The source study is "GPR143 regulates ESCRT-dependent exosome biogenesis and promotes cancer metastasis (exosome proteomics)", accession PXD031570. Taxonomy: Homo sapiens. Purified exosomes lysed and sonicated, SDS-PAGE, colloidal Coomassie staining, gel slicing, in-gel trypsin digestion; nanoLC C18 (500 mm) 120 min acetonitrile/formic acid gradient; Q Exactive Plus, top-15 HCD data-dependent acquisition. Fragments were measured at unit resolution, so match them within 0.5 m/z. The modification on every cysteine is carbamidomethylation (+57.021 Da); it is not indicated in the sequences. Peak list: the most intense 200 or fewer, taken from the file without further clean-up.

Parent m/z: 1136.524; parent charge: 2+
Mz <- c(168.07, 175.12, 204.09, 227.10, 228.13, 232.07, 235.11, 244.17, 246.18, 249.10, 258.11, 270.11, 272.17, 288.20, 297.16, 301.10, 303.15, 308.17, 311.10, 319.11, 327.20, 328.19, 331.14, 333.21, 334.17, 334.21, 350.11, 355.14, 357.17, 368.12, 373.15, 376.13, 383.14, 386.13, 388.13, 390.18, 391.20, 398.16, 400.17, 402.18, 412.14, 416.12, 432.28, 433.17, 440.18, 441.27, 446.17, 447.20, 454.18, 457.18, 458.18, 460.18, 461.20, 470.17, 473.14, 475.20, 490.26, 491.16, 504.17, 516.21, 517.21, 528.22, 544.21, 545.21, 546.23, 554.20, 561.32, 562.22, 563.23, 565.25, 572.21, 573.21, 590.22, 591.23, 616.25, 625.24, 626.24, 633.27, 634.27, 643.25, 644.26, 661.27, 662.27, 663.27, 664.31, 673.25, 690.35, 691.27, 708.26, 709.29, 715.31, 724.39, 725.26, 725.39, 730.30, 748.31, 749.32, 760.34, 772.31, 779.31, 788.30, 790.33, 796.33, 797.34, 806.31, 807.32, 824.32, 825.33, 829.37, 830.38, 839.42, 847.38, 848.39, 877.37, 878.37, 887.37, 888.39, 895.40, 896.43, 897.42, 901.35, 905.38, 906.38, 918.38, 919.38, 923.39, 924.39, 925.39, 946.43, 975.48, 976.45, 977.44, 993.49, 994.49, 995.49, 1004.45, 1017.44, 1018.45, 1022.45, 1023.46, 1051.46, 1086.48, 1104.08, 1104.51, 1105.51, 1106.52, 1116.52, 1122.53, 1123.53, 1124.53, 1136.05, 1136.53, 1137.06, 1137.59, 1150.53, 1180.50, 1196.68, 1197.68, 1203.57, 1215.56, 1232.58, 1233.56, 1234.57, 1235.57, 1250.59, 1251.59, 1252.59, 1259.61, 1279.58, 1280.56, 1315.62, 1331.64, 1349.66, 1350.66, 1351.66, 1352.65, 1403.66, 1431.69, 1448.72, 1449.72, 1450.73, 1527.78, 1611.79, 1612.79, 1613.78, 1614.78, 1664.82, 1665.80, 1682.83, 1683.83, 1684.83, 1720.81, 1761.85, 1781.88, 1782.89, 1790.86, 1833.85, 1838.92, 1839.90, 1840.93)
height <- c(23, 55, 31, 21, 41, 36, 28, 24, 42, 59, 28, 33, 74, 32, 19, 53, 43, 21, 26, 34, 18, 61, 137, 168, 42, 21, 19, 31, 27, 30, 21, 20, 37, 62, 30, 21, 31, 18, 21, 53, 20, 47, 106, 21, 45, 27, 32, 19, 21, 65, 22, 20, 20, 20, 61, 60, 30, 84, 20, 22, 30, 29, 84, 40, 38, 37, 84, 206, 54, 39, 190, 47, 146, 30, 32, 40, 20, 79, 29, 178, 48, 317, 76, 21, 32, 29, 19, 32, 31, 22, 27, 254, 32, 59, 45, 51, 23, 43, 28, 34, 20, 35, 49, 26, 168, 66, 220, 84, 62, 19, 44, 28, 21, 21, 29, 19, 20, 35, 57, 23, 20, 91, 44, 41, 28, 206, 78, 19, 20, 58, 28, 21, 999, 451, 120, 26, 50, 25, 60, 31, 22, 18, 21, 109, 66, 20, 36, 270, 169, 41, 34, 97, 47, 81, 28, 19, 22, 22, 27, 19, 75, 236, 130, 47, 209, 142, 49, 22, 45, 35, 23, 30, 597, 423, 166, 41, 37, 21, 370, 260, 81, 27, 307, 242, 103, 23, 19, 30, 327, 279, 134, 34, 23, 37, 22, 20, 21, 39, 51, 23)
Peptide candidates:
- [+42.0106]-LLLAEDS[+79.9663]EEEVDFLSERR: 0.70
- DGASCAELVS[+79.9663]FKHPHVANPR: 0.10
Another sequence also explains some of the peaks.
Neutral mass: 2271.033 Da
Fragment ions (best match): 175.12 = y1; 331.14 = y2; 895.40 = b8-H3PO4; 905.38 = y7-NH3; 906.38 = y7-NH3 isotope; 975.48 = b8-H2O; 976.45 = b8-H2O isotope; 993.49 = b8; 994.49 = b8 isotope; 1104.51 = b9-H2O; 1105.51 = b9-H2O isotope; 1122.53 = b9; 1123.53 = b9 isotope; 1233.56 = b10-H2O; 1234.57 = b10-H2O isotope